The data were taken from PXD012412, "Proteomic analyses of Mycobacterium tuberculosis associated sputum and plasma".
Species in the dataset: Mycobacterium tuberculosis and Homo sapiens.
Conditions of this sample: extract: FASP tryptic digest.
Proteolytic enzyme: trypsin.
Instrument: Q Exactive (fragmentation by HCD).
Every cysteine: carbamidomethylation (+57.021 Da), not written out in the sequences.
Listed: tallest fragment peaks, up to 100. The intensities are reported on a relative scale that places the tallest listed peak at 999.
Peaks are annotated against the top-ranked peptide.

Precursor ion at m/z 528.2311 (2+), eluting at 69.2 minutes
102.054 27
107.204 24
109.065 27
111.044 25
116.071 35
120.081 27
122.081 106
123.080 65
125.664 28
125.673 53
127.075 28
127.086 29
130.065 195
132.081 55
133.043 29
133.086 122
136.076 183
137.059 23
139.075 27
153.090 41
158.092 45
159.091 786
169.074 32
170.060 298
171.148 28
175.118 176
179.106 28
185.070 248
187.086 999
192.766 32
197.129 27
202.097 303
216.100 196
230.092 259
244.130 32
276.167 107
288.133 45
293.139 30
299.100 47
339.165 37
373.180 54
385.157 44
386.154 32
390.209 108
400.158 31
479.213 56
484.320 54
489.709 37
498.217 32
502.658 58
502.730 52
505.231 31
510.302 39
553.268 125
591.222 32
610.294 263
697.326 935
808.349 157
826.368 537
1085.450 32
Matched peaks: nothing assigned
Suggested sequence: none found